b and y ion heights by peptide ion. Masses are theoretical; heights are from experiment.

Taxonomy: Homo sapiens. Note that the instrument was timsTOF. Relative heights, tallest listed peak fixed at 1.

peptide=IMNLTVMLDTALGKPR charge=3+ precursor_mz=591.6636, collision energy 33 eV
"272.172","0.41" y2
"359.175","1.00" b3
"400.267","0.94" y3
"457.288","0.10" y4
"551.308","0.62" y10++
"570.372","0.51" y5
"573.307","0.55" b5
"600.842","0.51" y11++
"641.409","0.63" y6
"651.366","0.39" y12++
"672.375","0.08" b6
"742.457","0.57" y7
"764.929","0.47" y14++
"830.450","0.44" y15++
"857.484","0.58" y8
"970.568","0.74" y9
"1101.609","0.44" y10
"1200.677","0.41" y11

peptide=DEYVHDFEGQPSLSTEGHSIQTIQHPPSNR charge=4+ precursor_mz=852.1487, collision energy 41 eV
"408.140","0.41" b3
"473.247","0.80" y4
"507.209","0.50" b4
"525.278","0.33" y9++
"570.299","0.86" y5
"644.267","0.31" b5
"645.849","0.79" y11++
"689.365","0.94" y12++
"707.358","0.37" y6
"757.895","0.44" y13++
"759.294","0.54" b6
"786.406","0.48" y14++
"835.417","0.42" y7
"853.371","0.66" b15++
"901.451","0.87" y16++
"906.363","0.51" b7
"944.967","1.00" y17++
"1014.932","0.89" b18++
"1045.025","0.71" y19++
"1177.607","0.43" y10
"1179.019","0.17" b21++
"1220.485","0.78" b10
"1250.612","0.46" y23++

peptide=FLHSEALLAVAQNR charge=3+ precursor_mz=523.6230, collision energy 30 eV
"289.162","0.23" y2
"398.219","0.45" b3
"417.220","0.30" y3
"456.253","0.24" b8++
"485.251","0.07" b4
"488.258","0.76" y4
"587.326","1.00" y5
"614.293","0.18" b5
"658.363","0.74" y6
"685.330","0.20" b6
"711.397","0.22" y13++
"771.447","0.19" y7
"798.414","0.18" b7
"884.531","0.21" y8
"911.499","0.23" b8
"955.568","0.15" y9
"982.536","0.13" b9

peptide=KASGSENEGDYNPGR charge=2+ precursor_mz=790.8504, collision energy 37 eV
"329.193","0.86" y3
"443.236","0.89" y4
"560.267","0.15" b6
"606.299","1.00" y5
"721.326","0.32" y6
"778.348","0.55" y7
"803.353","0.42" b8
"907.390","0.36" y8
"975.401","0.27" b10
"1021.433","0.18" y9
"1150.476","0.40" y10
"1237.508","0.32" y11
"1294.529","0.14" y12
"1381.562","0.23" y13

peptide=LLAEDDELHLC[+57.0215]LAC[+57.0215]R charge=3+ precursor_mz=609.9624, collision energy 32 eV
"406.187","1.00" y3
"465.226","0.66" y7++
"679.301","0.65" y5
"701.316","0.27" y11++
"792.385","0.36" y6
"801.356","0.84" y13++
"929.444","0.77" y7
"1042.528","0.51" y8

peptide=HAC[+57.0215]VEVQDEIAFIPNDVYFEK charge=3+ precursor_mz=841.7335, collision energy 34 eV
"276.155","0.22" y2
"423.224","0.29" y3
"468.202","0.37" b4
"470.203","0.29" b8++
"506.243","0.54" y8++
"534.724","0.60" b9++
"562.785","0.48" y9++
"586.287","0.60" y4
"591.266","0.91" b10++
"626.785","1.00" b11++
"671.838","0.60" y11++
"685.356","0.19" y5
"696.313","0.48" b6
"700.319","0.65" b12++
"800.383","0.35" y6
"824.372","0.54" b7
"939.399","0.37" b8
"1011.478","0.78" y8
"1068.442","0.39" b9
"1124.523","0.14" b19++
"1124.562","0.60" y9
"1252.563","0.28" b11
"1271.631","0.14" y10
"1342.668","0.06" y11

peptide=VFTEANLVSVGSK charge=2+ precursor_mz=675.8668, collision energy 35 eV
"247.144","0.41" b2
"291.166","0.28" y3
"348.192","0.45" b3
"390.235","0.30" y4
"477.234","0.36" b4
"477.267","0.42" y5
"576.335","0.62" y6
"689.419","0.24" y7
"775.398","0.21" b7
"803.462","0.34" y8
"874.467","0.59" b8
"874.499","0.47" y9
"961.499","0.11" b9
"1003.542","0.41" y10
"1060.567","0.05" b10
"1104.589","1.00" y11
"1251.658","0.40" y12